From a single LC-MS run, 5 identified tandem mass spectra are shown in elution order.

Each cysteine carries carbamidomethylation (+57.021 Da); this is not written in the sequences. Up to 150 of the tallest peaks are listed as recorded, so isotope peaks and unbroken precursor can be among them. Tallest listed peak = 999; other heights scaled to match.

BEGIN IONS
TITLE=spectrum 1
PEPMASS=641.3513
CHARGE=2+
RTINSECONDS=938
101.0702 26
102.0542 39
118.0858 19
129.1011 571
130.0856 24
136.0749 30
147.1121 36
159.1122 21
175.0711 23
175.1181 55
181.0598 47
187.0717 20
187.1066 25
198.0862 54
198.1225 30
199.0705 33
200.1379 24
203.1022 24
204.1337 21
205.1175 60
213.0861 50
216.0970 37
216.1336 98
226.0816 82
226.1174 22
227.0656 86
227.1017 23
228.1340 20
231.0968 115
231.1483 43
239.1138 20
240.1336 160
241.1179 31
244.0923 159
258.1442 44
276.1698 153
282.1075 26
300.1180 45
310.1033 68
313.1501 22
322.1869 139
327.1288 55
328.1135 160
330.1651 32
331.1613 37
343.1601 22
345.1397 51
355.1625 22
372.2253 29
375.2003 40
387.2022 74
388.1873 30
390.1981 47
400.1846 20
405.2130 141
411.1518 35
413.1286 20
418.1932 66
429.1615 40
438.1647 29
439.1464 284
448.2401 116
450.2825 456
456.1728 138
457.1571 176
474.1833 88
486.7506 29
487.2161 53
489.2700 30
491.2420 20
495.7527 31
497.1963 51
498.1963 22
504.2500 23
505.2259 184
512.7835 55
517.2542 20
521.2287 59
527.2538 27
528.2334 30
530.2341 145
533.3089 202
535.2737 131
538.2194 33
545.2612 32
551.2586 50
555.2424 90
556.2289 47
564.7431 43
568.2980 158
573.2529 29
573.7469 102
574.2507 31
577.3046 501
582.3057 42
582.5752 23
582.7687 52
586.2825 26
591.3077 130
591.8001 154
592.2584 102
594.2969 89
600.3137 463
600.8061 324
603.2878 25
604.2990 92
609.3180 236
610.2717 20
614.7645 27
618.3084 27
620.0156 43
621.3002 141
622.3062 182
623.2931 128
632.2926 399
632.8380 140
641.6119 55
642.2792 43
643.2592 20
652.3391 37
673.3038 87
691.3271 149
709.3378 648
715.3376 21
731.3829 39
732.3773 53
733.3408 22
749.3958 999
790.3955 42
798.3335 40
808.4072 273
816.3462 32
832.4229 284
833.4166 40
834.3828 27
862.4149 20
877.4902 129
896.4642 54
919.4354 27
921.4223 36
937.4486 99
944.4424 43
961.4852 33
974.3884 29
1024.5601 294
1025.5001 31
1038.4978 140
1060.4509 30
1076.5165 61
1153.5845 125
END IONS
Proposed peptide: KEFKPSDFRK (confidence 99%)
Peak labels: 102.0542 is imm. E, 129.1011 is y1-H2O, 130.0856 is y1-NH3, 147.1121 is y1, 240.1336 is b2-H2O, 241.1179 is b2-NH3, 258.1442 is b2, 282.1075 is int(PSD-H2O), 300.1180 is int(PSD), 375.2003 is y6(2+), 387.2022 is b3-H2O, 388.1873 is b3-NH3, 405.2130 is b3, 450.2825 is y3, 512.7835 is y8(2+), 533.3089 is b4, 568.2980 is b9(2+), 577.3046 is y9(2+), 603.2878 is int(PSDFR), 632.8380 is parent-NH3(2+), 652.3391 is y5, 731.3829 is y6-H2O, 749.3958 is y6, 832.4229 is b7, 877.4902 is y7, 961.4852 is b8-H2O, 1024.5601 is y8

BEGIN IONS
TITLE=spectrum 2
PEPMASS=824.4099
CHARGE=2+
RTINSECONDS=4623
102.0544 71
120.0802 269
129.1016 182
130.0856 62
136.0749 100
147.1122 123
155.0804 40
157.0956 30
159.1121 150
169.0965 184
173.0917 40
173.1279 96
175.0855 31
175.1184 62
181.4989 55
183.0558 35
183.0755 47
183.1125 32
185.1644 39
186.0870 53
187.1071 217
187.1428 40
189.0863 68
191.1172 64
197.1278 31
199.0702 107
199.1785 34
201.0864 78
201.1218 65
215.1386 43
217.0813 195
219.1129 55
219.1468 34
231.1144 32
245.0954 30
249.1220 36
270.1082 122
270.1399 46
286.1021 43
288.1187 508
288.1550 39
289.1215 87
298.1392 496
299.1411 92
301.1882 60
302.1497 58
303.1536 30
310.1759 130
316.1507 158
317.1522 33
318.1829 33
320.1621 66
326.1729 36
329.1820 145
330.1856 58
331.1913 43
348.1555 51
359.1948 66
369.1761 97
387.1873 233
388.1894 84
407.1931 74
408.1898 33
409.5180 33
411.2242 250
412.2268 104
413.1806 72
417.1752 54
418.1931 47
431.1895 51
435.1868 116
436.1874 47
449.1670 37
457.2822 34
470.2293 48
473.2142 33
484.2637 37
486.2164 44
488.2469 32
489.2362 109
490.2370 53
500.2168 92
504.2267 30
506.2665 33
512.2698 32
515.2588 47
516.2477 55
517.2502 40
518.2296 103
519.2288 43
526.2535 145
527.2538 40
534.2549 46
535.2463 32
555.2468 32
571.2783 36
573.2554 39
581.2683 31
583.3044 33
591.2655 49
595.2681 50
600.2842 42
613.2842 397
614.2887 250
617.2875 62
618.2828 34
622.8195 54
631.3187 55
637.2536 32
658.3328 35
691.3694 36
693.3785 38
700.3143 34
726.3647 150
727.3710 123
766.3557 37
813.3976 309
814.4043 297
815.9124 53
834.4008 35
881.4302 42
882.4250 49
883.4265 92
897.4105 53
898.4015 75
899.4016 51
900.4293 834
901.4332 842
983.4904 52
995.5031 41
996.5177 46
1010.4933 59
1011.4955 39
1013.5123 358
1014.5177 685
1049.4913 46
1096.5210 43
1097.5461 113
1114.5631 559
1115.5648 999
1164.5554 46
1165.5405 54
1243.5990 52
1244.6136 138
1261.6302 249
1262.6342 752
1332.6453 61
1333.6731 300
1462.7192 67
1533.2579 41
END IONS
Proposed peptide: VSEAFTLSSISDTYK (confidence 99%)
Peak labels: 102.0544 is imm. E, 120.0802 is imm. F, 129.1016 is y1-H2O, 130.0856 is y1-NH3, 136.0749 is imm. Y, 147.1122 is y1, 159.1121 is a2, 169.0965 is b2-H2O, 173.0917 is int(EA-CO), 173.1279 is int(LS-CO), 183.0755 is int(EA-H2O), 183.1125 is int(LS-H2O), 187.1071 is b2, 187.1428 is int(TL-CO), 189.0863 is int(SE-CO), 191.1172 is int(AF-CO), 197.1278 is int(TL-H2O), 199.0702 is int(SE-H2O), 201.0864 is int(EA), 201.1218 is int(LS), 215.1386 is int(TL), 217.0813 is int(SE), 219.1129 is int(AF), 231.1144 is int(FT-H2O), 249.1220 is int(FT), 270.1082 is int(SEA-H2O), 288.1187 is int(SEA), 288.1550 is a3, 289.1215 is int(SEA) 13C, 298.1392 is b3-H2O, 299.1411 is b3-H2O 13C, 302.1497 is int(AFT-H2O), 310.1759 is y2, 316.1507 is b3, 317.1522 is b3 13C, 320.1621 is int(AFT), 348.1555 is int(EAF), 359.1948 is a4, 369.1761 is b4-H2O, 387.1873 is b4, 388.1894 is b4 13C, 411.2242 is y3, 412.2268 is y3 13C, 435.1868 is int(SEAF), 436.1874 is int(SEAF) 13C, 516.2477 is b5-H2O, 517.2502 is b5-H2O 13C, 526.2535 is y4, 527.2538 is y4 13C, 534.2549 is b5, 595.2681 is y5-H2O, 613.2842 is y5, 614.2887 is y5 13C, 617.2875 is b6-H2O, 631.3187 is y11(2+), 726.3647 is y6, 727.3710 is y6 13C, 766.3557 is y14-NH3(2+), 813.3976 is y7, 814.4043 is y7 13C, 882.4250 is y8-H2O, 900.4293 is y8, 901.4332 is y8 13C, 995.5031 is y9-H2O, 1013.5123 is y9, 1097.5461 is y10-NH3, 1114.5631 is y10, 1244.6136 is y11-NH3, 1261.6302 is y11

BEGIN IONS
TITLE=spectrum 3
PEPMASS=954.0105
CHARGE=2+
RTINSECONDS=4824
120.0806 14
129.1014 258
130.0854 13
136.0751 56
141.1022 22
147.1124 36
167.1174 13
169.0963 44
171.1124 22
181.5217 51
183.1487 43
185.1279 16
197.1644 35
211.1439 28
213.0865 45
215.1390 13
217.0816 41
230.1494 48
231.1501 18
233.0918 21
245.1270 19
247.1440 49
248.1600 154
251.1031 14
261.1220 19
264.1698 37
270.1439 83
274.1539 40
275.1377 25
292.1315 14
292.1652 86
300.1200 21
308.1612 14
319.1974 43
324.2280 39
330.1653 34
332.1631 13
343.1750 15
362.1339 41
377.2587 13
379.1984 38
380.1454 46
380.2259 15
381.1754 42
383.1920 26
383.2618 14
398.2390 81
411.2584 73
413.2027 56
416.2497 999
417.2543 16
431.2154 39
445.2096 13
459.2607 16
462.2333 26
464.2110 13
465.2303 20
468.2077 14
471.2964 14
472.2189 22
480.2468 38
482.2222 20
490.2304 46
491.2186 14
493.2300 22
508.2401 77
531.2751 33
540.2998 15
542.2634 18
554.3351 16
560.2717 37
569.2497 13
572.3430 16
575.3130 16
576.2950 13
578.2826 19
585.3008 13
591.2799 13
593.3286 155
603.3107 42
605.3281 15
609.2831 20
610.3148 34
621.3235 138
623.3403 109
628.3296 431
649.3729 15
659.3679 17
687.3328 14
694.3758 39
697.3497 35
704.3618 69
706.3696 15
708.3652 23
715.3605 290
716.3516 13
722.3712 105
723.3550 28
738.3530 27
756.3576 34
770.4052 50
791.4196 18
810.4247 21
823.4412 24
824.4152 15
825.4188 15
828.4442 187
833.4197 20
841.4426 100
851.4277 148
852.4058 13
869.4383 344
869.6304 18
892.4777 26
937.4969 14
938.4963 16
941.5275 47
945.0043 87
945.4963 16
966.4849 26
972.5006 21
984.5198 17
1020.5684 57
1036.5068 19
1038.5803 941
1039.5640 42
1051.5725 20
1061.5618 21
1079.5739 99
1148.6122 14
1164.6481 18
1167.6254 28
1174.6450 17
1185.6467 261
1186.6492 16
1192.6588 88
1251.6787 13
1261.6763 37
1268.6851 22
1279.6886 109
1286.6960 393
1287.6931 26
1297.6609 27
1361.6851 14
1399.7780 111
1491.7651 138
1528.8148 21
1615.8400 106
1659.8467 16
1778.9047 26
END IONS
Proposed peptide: KYSEITFPILSPDPATK (confidence 99%)
Peak labels: 120.0806 is imm. F, 129.1014 is y1-H2O, 130.0854 is y1-NH3, 136.0751 is imm. Y, 141.1022 is int(PA-CO), 147.1124 is y1, 169.0963 is int(PA), 183.1487 is int(PI-CO), 211.1439 is int(PI), 213.0865 is int(PD), 215.1390 is int(IT), 217.0816 is int(SE), 230.1494 is y2-H2O, 231.1501 is y2-H2O 13C, 233.0918 is int(YS-H2O), 245.1270 is int(FP), 248.1600 is y2, 251.1031 is int(YS), 264.1698 is a2, 270.1439 is int(PAT), 274.1539 is b2-H2O, 275.1377 is b2-NH3, 292.1652 is b2, 300.1200 is int(SPD), 319.1974 is y3, 324.2280 is int(PIL), 330.1653 is int(SEI), 362.1339 is int(YSE-H2O), 379.1984 is b3, 380.1454 is int(YSE), 381.1754 is int(PDPA), 398.2390 is y4-H2O, 411.2584 is int(PILS), 413.2027 is int(LSPD), 416.2497 is y4, 417.2543 is y4 13C, 431.2154 is int(SEIT), 459.2607 is int(ITFP), 471.2964 is int(FPIL), 480.2468 is a4, 482.2222 is int(PDPAT), 490.2304 is b4-H2O, 493.2300 is int(YSEI), 508.2401 is b4, 531.2751 is y5, 593.3286 is y11(2+), 603.3107 is b5-H2O, 610.3148 is y6-H2O, 621.3235 is b5, 623.3403 is int(PILSPD), 628.3296 is y6, 694.3758 is a6, 697.3497 is y7-H2O, 704.3618 is b6-H2O, 715.3605 is y7, 722.3712 is b6, 828.4442 is y8, 841.4426 is a7, 851.4277 is b7-H2O, 852.4058 is b7-NH3, 869.4383 is b7, 938.4963 is a8, 941.5275 is y9, 945.0043 is parent-H2O(2+), 966.4849 is b8, 1020.5684 is y10-H2O, 1038.5803 is y10, 1051.5725 is a9, 1061.5618 is b9-H2O, 1079.5739 is b9, 1174.6450 is b10-H2O, 1185.6467 is y11, 1186.6492 is y11 13C, 1192.6588 is b10, 1261.6763 is b11-H2O, 1268.6851 is y12-H2O, 1279.6886 is b11, 1286.6960 is y12, 1287.6931 is y12 13C, 1399.7780 is y13, 1491.7651 is b13, 1528.8148 is y14, 1615.8400 is y15, 1659.8467 is b15, 1778.9047 is y16

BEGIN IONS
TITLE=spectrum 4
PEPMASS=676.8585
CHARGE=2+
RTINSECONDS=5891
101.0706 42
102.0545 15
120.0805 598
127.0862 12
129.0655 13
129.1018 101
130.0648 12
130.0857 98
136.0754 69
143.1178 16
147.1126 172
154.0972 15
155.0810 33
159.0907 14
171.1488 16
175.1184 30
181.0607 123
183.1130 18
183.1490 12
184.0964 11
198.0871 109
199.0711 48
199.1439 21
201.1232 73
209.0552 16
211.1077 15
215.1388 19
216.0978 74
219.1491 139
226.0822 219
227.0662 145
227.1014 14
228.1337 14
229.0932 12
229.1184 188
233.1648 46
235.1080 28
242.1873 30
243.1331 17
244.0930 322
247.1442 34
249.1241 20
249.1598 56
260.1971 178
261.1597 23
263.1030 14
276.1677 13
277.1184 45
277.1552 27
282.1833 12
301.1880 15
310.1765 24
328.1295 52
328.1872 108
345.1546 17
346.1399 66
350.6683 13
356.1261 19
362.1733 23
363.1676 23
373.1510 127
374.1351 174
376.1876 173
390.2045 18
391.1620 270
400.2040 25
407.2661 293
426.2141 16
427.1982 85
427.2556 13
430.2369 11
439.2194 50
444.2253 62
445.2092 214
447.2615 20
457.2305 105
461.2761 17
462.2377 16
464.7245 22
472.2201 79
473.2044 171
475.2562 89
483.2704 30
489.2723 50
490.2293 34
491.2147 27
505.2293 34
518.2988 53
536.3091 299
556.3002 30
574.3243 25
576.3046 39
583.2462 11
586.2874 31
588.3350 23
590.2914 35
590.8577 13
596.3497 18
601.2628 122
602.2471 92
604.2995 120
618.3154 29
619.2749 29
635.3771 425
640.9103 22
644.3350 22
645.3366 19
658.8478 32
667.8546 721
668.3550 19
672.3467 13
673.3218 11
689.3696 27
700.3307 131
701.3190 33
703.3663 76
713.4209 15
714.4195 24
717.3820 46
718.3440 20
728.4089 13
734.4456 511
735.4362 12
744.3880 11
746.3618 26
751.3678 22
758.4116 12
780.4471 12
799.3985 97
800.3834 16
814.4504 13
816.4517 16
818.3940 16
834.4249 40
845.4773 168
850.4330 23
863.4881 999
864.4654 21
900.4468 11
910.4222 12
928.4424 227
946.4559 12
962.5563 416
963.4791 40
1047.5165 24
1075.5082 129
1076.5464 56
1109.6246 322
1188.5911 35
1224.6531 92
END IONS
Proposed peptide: QDFVEVVEFLK (confidence 99%)
Peak labels: 101.0706 is a1, 102.0545 is imm. E, 120.0805 is imm. F, 129.1018 is y1-H2O, 130.0857 is y1-NH3, 147.1126 is y1, 171.1488 is int(VV-CO), 199.1439 is int(VV), 201.1232 is int(VE-CO), 211.1077 is int(VE-H2O), 216.0978 is a2, 219.1491 is int(FV-CO), 226.0822 is b2-H2O, 227.0662 is b2-NH3, 229.1184 is int(VE), 233.1648 is int(FL-CO), 235.1080 is int(DF-CO), 242.1873 is y2-H2O, 244.0930 is b2, 247.1442 is int(FV), 249.1241 is int(EF-CO), 260.1971 is y2, 261.1597 is int(FL), 263.1030 is int(DF), 277.1184 is int(EF), 310.1765 is int(VEV-H2O), 328.1872 is int(VEV), 362.1733 is int(DFV), 363.1676 is a3, 373.1510 is b3-H2O, 374.1351 is b3-NH3, 376.1876 is int(FVE), 390.2045 is int(EFL), 391.1620 is b3, 407.2661 is y3, 427.2556 is int(VEVV), 457.2305 is int(EVVE), 462.2377 is a4, 472.2201 is b4-H2O, 473.2044 is b4-NH3, 475.2562 is int(FVEV), 489.2723 is int(VEFL), 490.2293 is b4, 491.2147 is int(DFVE), 518.2988 is y4-H2O, 536.3091 is y4, 601.2628 is b5-H2O, 602.2471 is b5-NH3, 619.2749 is b5, 635.3771 is y5, 667.8546 is parent-H2O(2+), 668.3550 is parent-H2O(2+) 13C, 700.3307 is b6-H2O, 701.3190 is b6-NH3, 718.3440 is b6, 734.4456 is y6, 799.3985 is b7-H2O, 800.3834 is b7-NH3, 845.4773 is y7-H2O, 863.4881 is y7, 928.4424 is b8-H2O, 946.4559 is b8, 962.5563 is y8, 1075.5082 is b9-H2O, 1109.6246 is y9, 1188.5911 is b10-H2O, 1224.6531 is y10

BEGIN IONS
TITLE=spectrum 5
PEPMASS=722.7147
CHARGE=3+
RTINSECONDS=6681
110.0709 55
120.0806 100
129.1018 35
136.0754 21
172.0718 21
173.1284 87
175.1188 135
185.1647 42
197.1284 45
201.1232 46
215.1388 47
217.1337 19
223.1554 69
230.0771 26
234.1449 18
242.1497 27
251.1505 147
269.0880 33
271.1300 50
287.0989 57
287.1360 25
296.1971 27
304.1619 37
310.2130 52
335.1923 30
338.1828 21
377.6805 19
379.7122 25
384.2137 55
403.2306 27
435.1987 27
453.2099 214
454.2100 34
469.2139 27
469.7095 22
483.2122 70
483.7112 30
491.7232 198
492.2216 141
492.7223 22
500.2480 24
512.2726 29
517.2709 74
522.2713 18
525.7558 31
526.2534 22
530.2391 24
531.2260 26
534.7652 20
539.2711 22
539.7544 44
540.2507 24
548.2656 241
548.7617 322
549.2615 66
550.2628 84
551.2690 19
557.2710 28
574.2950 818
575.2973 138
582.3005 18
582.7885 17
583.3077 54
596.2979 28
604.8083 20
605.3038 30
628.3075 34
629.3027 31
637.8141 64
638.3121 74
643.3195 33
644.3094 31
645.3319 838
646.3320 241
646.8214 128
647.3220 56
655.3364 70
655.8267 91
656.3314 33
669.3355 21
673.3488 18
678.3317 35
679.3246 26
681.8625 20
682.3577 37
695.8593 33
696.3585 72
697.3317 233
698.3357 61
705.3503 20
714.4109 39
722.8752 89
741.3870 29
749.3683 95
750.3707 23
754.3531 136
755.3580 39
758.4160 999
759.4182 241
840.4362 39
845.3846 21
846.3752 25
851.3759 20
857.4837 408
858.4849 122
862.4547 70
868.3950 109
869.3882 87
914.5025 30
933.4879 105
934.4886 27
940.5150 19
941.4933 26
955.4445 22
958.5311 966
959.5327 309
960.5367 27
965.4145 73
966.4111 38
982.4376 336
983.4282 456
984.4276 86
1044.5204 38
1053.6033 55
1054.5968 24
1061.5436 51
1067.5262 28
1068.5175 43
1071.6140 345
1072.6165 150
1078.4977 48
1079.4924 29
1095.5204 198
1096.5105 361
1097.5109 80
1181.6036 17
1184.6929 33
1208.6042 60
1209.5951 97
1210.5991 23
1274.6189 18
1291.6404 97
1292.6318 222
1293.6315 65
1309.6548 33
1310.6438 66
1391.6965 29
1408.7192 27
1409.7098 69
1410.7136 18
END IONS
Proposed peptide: HLSDPFGNNLLTVIAGNVER (confidence 99%)
Peak labels: 110.0709 is imm. H, 120.0806 is imm. F, 172.0718 is int(GN), 173.1284 is int(LS-CO), 175.1188 is y1, 197.1284 is int(LT-H2O), 201.1232 is int(LS), 215.1388 is int(LT), 223.1554 is a2, 242.1497 is int(IAG), 251.1505 is b2, 287.1360 is y2-NH3, 304.1619 is y2, 338.1828 is b3, 377.6805 is b7(2+), 379.7122 is y7(2+), 403.2306 is y3, 435.1987 is b4-H2O, 453.2099 is b4, 454.2100 is b4 13C, 483.2122 is b9-NH3(2+), 483.7112 is b9-NH3(2+) 13C, 491.7232 is b9(2+), 492.2216 is b9(2+) 13C, 492.7223 is b9(2+) 13C2, 500.2480 is y4-NH3, 517.2709 is y4, 522.2713 is a5, 530.2391 is int(PFGNN), 539.7544 is b10-NH3(2+), 548.2656 is b10(2+), 550.2628 is b5, 551.2690 is b5 13C, 557.2710 is y5-NH3, 574.2950 is y5, 575.2973 is y5 13C, 596.2979 is b11-NH3(2+), 604.8083 is b11(2+), 628.3075 is y6-NH3, 643.3195 is int(PFGNNL), 645.3319 is y6, 646.3320 is y6 13C, 646.8214 is b12-NH3(2+), 647.3220 is b12-NH3(2+) 13C, 655.3364 is b12(2+), 669.3355 is a6, 679.3246 is b6-H2O, 695.8593 is b13-H2O(2+), 696.3585 is b13-NH3(2+), 697.3317 is b6, 698.3357 is b6 13C, 741.3870 is y7-NH3, 754.3531 is b7, 755.3580 is b7 13C, 758.4160 is y7, 759.4182 is y7 13C, 851.3759 is b8-NH3, 857.4837 is y8, 858.4849 is y8 13C, 868.3950 is b8, 940.5150 is y9-H2O, 958.5311 is y9, 959.5327 is y9 13C, 960.5367 is y9 13C2, 965.4145 is b9-NH3, 966.4111 is b9-NH3 13C, 982.4376 is b9, 1053.6033 is y10-H2O, 1067.5262 is a10, 1071.6140 is y10, 1072.6165 is y10 13C, 1078.4977 is b10-NH3, 1079.4924 is b10-NH3 13C, 1095.5204 is b10, 1184.6929 is y11, 1208.6042 is b11, 1291.6404 is b12-H2O, 1292.6318 is b12-NH3, 1293.6315 is b12-NH3 13C, 1309.6548 is b12, 1391.6965 is b13-NH3, 1408.7192 is b13

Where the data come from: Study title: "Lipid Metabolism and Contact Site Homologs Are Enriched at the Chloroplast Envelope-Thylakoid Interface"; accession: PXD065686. Sampled organism(s): Lathyrus oleraceus. Sample conditions: material: chloroplast membrane fraction; extract: sucrose gradient membrane fraction, in-gel tryptic digest. The digest was prepared with trypsin. Acquisition instrument: Orbitrap Eclipse.